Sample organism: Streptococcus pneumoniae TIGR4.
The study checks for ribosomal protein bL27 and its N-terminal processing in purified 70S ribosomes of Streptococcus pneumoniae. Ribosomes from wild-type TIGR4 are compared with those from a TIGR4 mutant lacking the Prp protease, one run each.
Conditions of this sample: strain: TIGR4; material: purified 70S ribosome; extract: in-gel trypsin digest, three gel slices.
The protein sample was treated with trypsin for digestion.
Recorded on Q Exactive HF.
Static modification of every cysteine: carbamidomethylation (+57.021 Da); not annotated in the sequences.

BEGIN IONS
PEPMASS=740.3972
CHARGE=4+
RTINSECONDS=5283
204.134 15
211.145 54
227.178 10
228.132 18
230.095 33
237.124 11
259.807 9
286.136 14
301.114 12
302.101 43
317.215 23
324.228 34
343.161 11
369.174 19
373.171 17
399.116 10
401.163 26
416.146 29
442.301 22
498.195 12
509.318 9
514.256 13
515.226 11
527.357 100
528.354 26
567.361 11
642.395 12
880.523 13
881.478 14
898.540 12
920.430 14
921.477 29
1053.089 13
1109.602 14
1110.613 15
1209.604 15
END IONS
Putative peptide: INDADVIITYGDDKTLEALQKDPLLGK, 0.45; else INDADVIITYGDDKTIEALQKDPLLGK, 0.45
The I/L forms fit the peaks equally well.
Precursor neutral mass: 2957.560 Da
Interpreted peaks (best match):
  204.134 y2
  317.215 y3
  527.357 y5
  898.540 y8
  1109.602 y20²⁺
  228.132 b2
  343.161 b3
  880.523 y8-H2O
  301.114 NDA internal
  324.228 PLL internal
  401.163 DADV internal